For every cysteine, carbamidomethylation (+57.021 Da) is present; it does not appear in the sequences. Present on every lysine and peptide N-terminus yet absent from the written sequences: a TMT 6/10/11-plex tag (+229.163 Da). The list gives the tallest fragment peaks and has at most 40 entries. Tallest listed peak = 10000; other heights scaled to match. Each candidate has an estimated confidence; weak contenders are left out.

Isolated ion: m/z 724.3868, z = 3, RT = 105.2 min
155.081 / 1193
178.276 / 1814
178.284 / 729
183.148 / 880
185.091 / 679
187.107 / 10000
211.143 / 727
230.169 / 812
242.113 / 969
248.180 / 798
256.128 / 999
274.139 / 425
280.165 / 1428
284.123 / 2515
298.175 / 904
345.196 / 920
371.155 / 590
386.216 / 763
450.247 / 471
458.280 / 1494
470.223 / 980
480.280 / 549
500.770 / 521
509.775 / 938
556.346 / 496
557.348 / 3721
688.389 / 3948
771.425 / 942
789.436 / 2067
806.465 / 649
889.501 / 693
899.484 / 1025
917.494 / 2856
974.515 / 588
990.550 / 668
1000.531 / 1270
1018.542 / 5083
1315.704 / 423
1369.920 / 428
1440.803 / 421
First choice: DIVMTQTPLSLSVSPGEPA, firm
Modified residues: only the fixed ones
Elemental formula: C92[13C]4H160N21[15N]O32S
Calculated monoisotopic mass: 2170.1394 Da
Mass error: -0.4 ppm
Matched intensity: 84%
Termini: one end was not made by the enzyme
Order not fixed by the main ion series: P8-S10, L11-S14, P15-E17, P18-A19
Matched peaks: {"155.081": "internal PG", "183.148": "internal PL-CO", "185.091": "internal SP", "187.107": "y2", "211.143": "internal PL", "230.169": "intact tag", "242.113": "internal SPG", "256.128": "internal SVS-H2O", "274.139": "internal SVS", "280.165": "internal PLS-H2O", "284.123": "internal PGE", "298.175": "internal PLS", "345.196": "b1", "371.155": "internal SPGE", "458.280": "b2", "470.223": "y5", "557.348": "b3", "688.389": "b4", "771.425": "b5-H2O", "789.436": "b5", "889.501": "a6", "899.484": "b6-H2O", "917.494": "b6", "990.550": "a7", "1000.531": "b7-H2O", "1018.542": "b7", "1315.704": "b10"}

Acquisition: Species listed for the study: Canis lupus familiaris and Angiostrongylus vasorum. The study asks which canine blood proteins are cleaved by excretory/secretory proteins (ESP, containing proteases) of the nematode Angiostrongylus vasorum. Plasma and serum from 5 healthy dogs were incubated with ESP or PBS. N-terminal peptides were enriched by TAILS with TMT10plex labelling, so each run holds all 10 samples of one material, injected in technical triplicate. Proteins were proteolysed with trypsin. Instrument and fragmentation method: Orbitrap Fusion Lumos, HCD.